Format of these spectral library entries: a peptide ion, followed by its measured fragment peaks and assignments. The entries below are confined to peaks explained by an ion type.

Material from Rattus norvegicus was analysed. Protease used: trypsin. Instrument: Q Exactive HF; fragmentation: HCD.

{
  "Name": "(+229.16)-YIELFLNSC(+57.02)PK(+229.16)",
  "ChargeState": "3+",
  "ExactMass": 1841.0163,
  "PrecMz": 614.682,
  "peaks": [[120.081,55,"immonium F"],[133.043,9,"immonium C(cam)"],[136.076,10,"immonium Y"],[202.083,7,"internal-NS"],[228.136,5,"internal-LN"],[230.171,23,"intact tag"],[237.168,10,"y2 2+"],[315.166,4,"internal-LNS"],[376.276,31,"y1"],[393.235,4,"b1"],[473.330,100,"y2"],[506.318,6,"b2"],[633.363,9,"y3"],[635.362,30,"b3"],[720.387,11,"y4"],[748.446,50,"b4"],[817.413,5,"y5-NH3"],[834.438,8,"y5"],[867.518,4,"a5"],[895.513,46,"b5"],[1008.604,10,"b6"]]
}
Reliability: 0.99

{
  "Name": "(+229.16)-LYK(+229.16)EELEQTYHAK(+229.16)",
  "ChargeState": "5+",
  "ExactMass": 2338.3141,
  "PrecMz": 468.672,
  "peaks": [[101.072,5,"immonium Q"],[102.056,39,"immonium E"],[110.072,43,"immonium H"],[136.076,29,"immonium Y"],[230.171,36,"intact tag"],[292.690,29,"y3 2+"],[315.258,4,"a1"],[343.255,25,"b1"],[374.220,6,"y4 2+"],[376.276,39,"y1"],[424.747,13,"y5 2+"],[432.293,64,"b3 2+"],[447.316,51,"y2"],[479.769,14,"y6-H2O 2+"],[480.264,29,"y6-NH3 2+"],[488.774,12,"y6 2+"],[496.815,55,"b4 2+"],[506.320,6,"b2"],[544.291,23,"y7-H2O 2+"],[552.332,7,"b5-H2O 2+"],[553.296,22,"y7 2+"],[561.335,100,"b5 2+"],[584.374,26,"y3"],[608.871,4,"b6-H2O 2+"],[609.838,9,"y8 2+"],[617.878,19,"b6 2+"],[682.395,5,"b7 2+"],[747.438,10,"y4"]]
}
Reliability: 0.99

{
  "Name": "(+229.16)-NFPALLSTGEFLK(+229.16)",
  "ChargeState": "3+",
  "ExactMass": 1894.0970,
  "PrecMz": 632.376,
  "peaks": [[120.081,34,"immonium F"],[159.077,6,"internal-TG"],[187.072,6,"internal-GE"],[201.124,5,"internal-LS"],[230.171,34,"intact tag"],[344.214,6,"b1"],[376.276,100,"y1"],[489.360,55,"y2"],[491.281,17,"b2"],[636.429,35,"y3"],[659.372,59,"b4"],[744.464,9,"a5"],[765.476,13,"y4"],[772.458,72,"b5"],[822.490,34,"y5"],[885.544,19,"b6"],[923.539,9,"y6"],[954.561,7,"b7-H2O"],[972.566,8,"b7"],[1010.568,8,"y7"],[1259.672,5,"b10"]]
}
Reliability: 0.99